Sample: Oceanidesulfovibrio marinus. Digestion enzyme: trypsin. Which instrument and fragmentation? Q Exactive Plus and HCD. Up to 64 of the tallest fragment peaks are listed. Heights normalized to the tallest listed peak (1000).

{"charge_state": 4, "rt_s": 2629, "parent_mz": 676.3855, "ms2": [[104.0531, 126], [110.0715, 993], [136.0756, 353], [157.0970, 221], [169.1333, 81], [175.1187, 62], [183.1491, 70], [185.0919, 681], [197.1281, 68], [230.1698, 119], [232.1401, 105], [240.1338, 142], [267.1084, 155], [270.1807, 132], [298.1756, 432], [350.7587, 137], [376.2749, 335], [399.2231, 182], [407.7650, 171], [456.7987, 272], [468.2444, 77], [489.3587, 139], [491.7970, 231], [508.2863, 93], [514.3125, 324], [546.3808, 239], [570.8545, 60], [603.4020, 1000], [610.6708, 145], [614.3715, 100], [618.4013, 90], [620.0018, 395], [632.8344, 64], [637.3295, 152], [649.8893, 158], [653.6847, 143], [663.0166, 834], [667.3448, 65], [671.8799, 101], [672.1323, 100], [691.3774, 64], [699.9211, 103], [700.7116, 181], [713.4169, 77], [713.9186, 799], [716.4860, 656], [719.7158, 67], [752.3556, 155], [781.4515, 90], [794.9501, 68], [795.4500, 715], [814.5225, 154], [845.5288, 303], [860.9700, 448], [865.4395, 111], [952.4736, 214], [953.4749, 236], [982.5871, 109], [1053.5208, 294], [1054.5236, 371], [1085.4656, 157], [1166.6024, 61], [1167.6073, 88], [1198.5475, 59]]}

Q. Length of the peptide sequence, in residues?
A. The peptide is 18 residues long.

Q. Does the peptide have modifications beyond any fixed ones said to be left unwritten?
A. Yes, as follows: a TMT 6/10/11-plex tag on the N-terminus, a TMT 6/10/11-plex tag on K1 and a TMT 6/10/11-plex tag on K18.

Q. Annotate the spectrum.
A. 376.2749 (y1), 489.3587 (y2), 546.3808 (y3), 603.4020 (y4), 716.4860 (y5), 845.5288 (y6), 982.5871 (y7), 491.7970 (y7(2+)), 953.4749 (y15(2+)), 350.7587 (b2(2+)), 456.7987 (b4(2+)), 514.3125 (b5(2+)), 570.8545 (b6(2+)), 614.3715 (b7(2+)), 649.8893 (b8(2+)), 713.9186 (b9(2+)), 795.4500 (b10(2+)), 860.9700 (b11(2+)), 620.0018 (b12(3+)), 663.0166 (b13(3+)), 700.7116 (b14(3+)), 719.7158 (b15(3+)), 671.8799 (prec-18(4+)), 672.1323 (prec-17(4+)), 267.1084 (internal-HE), 104.0531 (imm. M), 110.0715 (imm. H), 136.0756 (imm. Y), 230.1698 (whole tag)

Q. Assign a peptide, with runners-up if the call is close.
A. [TMT6plex]-K[TMT6plex]LPDDLSAQYMHEIGGLK[TMT6plex] (confidence 0.99)

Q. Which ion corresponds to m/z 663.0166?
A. What appears at m/z 663.0166 is b13(3+), namely the first 13 residues (KLPDDLSAQYMHE), charge 3+.

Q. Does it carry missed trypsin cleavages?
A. 1 found, after K1.